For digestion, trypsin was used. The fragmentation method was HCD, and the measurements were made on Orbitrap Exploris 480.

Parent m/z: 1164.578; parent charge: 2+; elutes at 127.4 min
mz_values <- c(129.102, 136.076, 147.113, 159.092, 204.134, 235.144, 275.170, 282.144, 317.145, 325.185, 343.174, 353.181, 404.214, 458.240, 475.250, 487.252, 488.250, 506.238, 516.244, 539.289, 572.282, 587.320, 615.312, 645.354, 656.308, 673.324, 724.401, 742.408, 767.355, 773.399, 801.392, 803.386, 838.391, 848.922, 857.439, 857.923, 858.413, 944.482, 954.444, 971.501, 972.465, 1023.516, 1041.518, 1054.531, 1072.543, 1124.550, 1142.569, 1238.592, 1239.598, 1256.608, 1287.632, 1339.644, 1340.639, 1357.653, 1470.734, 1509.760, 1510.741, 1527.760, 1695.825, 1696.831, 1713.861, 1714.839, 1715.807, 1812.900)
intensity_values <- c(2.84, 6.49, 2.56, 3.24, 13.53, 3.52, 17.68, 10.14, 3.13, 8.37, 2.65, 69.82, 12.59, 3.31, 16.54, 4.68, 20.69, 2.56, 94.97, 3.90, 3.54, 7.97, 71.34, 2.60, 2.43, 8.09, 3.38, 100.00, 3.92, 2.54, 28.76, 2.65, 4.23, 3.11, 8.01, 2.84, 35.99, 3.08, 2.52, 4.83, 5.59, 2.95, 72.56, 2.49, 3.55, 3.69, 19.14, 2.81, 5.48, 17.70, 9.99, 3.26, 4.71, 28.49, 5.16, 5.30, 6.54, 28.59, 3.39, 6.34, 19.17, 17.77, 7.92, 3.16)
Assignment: (pyro)-QVAAYVWGLTNTPSDPGLAEAGK (0.99)
Modified residues: cyclisation to pyroglutamate on the N-terminus | Formula: C105H158N26O34 | Calculated monoisotopic mass: 2327.1434 Da | Matched intensity: 88% | Cleavages seen: 18 of 22
Annotation: 147.11: y1, 204.13: y2, 275.17: y3, 404.21: y4, 475.25: y5, 645.35: y7, 742.41: y8, 857.44: y9, 1041.52: y11, 1142.57: y12, 1256.61: y13, 1357.65: y14, 1470.73: y15, 1527.76: y16, 1812.90: y18, 282.14: b3, 353.18: b4, 516.24: b5, 615.31: b6, 801.39: b7, 858.41: b8, 971.50: b9, 1072.54: b10, 1287.63: b12, 129.10: y1-H2O, 724.40: y8-H2O, 1023.52: y11-H2O, 1124.55: y12-H2O, 1238.59: y13-H2O, 1339.64: y14-H2O, 1340.64: y14-NH3, 1509.76: y16-H2O, 1510.74: y16-NH3, 1695.83: y17-H2O, 1054.53: b10-H2O, 325.19: a4, 488.25: a5, 587.32: a6, 773.40: a7, 317.15: int. TNT, 343.17: int. VWG, 458.24: int. WGLT, 506.24: int. YVWG, 136.08: immonium Y, 159.09: immonium W, 1696.83: y17-H2O 13C